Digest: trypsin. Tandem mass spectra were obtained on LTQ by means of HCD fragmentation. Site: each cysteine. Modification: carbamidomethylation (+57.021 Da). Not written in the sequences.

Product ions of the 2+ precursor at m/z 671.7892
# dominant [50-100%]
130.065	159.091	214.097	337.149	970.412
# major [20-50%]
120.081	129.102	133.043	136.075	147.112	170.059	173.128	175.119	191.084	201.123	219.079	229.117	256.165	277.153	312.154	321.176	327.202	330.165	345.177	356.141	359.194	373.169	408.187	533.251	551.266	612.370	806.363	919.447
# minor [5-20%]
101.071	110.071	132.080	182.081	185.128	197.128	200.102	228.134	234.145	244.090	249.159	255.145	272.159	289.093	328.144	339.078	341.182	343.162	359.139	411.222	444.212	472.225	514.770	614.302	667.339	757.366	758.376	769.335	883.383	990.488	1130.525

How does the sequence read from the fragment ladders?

The precursor ion (m/z 671.7892, charge 2+) has a neutral mass of 1341.564 Da.

y-ion ladder, read starting at the C-terminus, from H2O plus a proton (19.018):
y1 147.112: +128.094 = K
y2 234.145: +87.033 = S
y3 321.176: +87.031 = S
y5 551.266: +230.090 = possibly E + T, or M + V (order not shown)
y7 769.335: +218.069 = possibly A + M(+15.99), or M + S (order not shown)
y8 883.383: +114.048 = N
y9 970.412: +87.029 = S
Subtracting the last y ion from MH+: 372.16 = possibly W + W

Reading, N- to C-terminus: [372.16]SN[218.069][230.090]SSK (unresolved stretches are given as masses).

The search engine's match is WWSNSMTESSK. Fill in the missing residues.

WW accounts for the 372.16 gap (calc. 372.159).
SM accounts for the 218.069 gap (calc. 218.073).
TE accounts for the 230.090 gap (calc. 230.090).
Calculated mass 1341.566 Da; observed 1341.564 Da.

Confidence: very high
Explained peaks: 129.102 -> y1-H2O, 147.112 -> y1, 159.091 -> imm(W), 234.145 -> y2, 321.176 -> y3, 373.169 -> b2, 533.251 -> y5-H2O, 551.266 -> y5, 769.335 -> y7, 883.383 -> y8, 970.412 -> y9